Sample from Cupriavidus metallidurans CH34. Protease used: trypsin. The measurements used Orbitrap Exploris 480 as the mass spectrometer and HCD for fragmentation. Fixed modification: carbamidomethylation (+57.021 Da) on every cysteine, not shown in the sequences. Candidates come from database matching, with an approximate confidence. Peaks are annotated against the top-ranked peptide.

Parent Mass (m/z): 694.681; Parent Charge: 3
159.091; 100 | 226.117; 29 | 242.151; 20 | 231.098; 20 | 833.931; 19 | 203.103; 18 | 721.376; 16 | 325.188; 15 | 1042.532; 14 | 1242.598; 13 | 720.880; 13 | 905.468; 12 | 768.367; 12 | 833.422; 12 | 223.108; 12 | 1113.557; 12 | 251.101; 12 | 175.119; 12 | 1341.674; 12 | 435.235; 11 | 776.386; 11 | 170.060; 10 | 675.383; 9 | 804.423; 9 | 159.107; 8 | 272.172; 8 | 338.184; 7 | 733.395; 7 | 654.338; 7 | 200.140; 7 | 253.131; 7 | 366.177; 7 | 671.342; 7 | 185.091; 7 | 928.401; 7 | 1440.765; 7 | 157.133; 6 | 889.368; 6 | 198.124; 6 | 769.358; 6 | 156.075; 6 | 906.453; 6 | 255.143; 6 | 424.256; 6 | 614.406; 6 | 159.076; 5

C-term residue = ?
Arginine (R).

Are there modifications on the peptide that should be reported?
Modifications to report: none.

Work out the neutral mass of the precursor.
2081.021 Da, where the mass equals 3 times (m/z − 1.00728).

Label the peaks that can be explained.
175.119,y(1)
675.383,y(6)
804.423,y(7)
905.468,y(8)
1042.532,y(9)
1113.557,y(10)
1242.598,y(11)
1341.674,y(12)
671.342,y(12)^2
1440.765,y(13)
720.880,y(13)^2
833.422,y(15)^2
231.098,b(2)
776.386,y(14)-NH3^2
203.103,a(2)
198.124,int. PQ-CO
226.117,int. PQ
242.151,int. LQ
325.188,int. PQV
424.256,int. PQVV
159.091,imm(W)
721.376,y(13)^2 M+1
833.931,y(15)^2 M+1

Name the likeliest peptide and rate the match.
  TEWPQVVEAHTEATLQSR (confident)

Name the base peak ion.
What appears at m/z 159.091 is imm(W), namely the immonium ion of tryptophan.

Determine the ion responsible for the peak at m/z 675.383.
That's y(6) at m/z 675.383, in other words the last 6 residues (ATLQSR), charge 1+.

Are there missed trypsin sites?
None.

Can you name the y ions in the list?
y1, y6, y7, y8, y9, y10, y11, y12, y13 and y15.